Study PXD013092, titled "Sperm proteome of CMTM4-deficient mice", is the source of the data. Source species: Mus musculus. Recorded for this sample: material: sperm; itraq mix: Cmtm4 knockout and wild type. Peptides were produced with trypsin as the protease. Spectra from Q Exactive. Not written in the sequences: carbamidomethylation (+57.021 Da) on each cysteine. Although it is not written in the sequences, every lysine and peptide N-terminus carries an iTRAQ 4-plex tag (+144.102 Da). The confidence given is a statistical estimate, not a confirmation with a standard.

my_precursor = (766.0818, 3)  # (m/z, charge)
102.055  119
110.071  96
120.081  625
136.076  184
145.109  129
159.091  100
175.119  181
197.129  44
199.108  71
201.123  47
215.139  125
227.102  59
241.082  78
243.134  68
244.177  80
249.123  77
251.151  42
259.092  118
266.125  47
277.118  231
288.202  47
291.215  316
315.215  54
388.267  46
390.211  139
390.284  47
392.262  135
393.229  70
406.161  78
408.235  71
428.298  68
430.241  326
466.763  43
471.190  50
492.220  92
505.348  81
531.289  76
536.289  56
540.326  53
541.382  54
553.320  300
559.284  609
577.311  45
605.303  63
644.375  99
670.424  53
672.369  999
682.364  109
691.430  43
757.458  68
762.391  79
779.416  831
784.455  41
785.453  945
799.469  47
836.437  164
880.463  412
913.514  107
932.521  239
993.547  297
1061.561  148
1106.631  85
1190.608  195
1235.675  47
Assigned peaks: 175.119 is y1 +R | 288.202 is y2 +I | 553.320 is y5 +GAH | 682.364 is y6 +E | 779.416 is y7 +P | 390.211 is y7²⁺ | 880.463 is y8 +T | 993.547 is y9 +L | 1106.631 is y10 +L | 1235.675 is y11 +E | 244.177 is b1 +V | 315.215 is b2 +A | 430.241 is b3 +D | 559.284 is b4 +E | 672.369 is b5 +L | 785.453 is b6 +L | 932.521 is b7 +F | 1061.561 is b8 +E | 1190.608 is b9 +E | 408.235 is y3-NH3 | 536.289 is y5-NH3 | 762.391 is y7-NH3 | 531.289 is a4 | 644.375 is a5 | 757.458 is a6 | 197.129 is int LT-H2O | 199.108 is int TP | 215.139 is int LT | 227.102 is int PE | 241.082 is int EE-H2O | 243.134 is int EL | 249.123 is int FE-CO | 251.151 is int HI | 259.092 is int EE | 266.125 is int GAH | 277.118 is int FE | 406.161 is int FEE | 492.220 is int PEGAH | 605.303 is int PEGAHI | 102.055 is imm. E | 110.071 is imm. H | 120.081 is imm. F | 145.109 is cleaved tag
First choice: VADELLFEELLTPEGAHIR
Certainty: very high, 99%
Mass error: +0.1 ppm; Explained intensity: 83%; Cleavages seen: 16 of 18; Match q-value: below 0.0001; Order not fixed by the main ion series: G15-H17